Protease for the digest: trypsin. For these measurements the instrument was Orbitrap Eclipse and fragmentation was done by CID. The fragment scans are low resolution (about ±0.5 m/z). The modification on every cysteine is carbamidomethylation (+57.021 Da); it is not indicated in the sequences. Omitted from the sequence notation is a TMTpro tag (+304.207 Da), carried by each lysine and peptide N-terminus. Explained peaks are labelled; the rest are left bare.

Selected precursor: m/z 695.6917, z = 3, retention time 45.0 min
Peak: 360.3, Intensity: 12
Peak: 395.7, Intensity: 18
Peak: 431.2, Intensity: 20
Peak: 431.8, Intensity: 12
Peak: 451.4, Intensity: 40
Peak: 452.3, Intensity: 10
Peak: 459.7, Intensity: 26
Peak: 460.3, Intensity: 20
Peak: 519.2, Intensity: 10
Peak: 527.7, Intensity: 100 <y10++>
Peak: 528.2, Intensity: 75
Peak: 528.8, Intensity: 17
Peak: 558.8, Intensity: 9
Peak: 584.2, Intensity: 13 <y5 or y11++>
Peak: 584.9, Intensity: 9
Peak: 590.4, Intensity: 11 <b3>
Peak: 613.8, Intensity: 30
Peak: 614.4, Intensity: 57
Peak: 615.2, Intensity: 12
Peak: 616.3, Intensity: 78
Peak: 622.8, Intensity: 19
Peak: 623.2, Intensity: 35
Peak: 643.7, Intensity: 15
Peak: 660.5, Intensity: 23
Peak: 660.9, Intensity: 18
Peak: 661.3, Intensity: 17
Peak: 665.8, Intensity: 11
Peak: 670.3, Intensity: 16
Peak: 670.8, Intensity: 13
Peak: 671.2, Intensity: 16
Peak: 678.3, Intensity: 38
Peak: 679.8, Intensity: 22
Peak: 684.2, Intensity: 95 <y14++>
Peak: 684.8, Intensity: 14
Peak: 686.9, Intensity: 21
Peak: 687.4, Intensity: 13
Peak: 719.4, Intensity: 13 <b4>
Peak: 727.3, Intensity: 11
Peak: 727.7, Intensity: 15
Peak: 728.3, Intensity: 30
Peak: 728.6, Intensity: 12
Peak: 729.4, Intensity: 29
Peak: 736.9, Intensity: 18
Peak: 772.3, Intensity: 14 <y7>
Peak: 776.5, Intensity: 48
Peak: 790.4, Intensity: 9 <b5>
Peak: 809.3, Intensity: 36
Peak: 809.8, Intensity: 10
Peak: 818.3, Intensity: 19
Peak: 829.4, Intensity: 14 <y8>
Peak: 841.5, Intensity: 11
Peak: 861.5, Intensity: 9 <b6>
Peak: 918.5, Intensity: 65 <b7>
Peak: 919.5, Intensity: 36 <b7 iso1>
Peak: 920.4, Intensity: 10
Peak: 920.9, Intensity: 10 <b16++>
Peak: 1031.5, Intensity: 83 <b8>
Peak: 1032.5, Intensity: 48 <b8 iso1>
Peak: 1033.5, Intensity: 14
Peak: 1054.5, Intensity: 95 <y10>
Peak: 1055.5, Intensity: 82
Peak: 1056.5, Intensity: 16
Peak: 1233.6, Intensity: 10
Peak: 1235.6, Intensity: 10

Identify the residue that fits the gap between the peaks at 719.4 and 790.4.
Gap of 71.0 observed, consistent with residue mass 71.0 for alanine (A).

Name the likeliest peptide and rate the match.
AVDEAAGLPQGSTSNHAR
P(correct): 99%
Competing matches: none close